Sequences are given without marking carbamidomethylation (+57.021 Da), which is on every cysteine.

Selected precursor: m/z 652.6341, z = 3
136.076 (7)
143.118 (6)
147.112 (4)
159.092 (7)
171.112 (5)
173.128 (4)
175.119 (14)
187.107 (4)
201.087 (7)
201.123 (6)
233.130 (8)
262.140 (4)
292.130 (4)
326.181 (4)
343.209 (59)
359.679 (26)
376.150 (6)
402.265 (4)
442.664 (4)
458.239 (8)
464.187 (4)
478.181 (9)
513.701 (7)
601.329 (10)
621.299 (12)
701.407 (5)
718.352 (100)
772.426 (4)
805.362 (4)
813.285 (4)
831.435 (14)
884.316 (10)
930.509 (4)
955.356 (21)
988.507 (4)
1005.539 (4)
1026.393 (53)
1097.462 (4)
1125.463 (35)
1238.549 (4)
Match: DVEDHGCAAAVLPYDPAR 99%
Mods: only the fixed ones
Molecular formula: C83H126N24O29S
Calculated monoisotopic mass: 1954.8843 Da
Precursor error: -2.0 ppm
Matched intensity: 83%
Bond coverage: 10 of 17
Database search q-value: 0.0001
Observed mass: 1954.880 Da
Order not fixed by the main ion series: D1-C7, P16-A17
Interpreted peaks:
136.076: Y immonium
143.118: internal-AV-CO
171.112: internal-AV
175.119: y1
187.107: a2
326.181: y3-NH3
343.209: y3
359.679: y6++
376.150: internal-PYD
442.664: b8++
458.239: y4
478.181: b9++
513.701: b10++
621.299: y5
718.352: y6
813.285: b7
831.435: y7
884.316: b8
930.509: y8
955.356: b9
1026.393: b10
1097.462: a11
1125.463: b11
1238.549: b12

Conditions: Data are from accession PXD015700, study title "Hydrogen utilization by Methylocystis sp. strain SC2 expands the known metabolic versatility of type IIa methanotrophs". organism=Methylocystis hydrogenophila. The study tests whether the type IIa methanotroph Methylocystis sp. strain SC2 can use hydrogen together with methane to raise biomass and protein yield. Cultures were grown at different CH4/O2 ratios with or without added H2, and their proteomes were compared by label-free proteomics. Sample details: strain: SC2; material: cells. Proteolysis was carried out with trypsin. Source instrument: Q Exactive.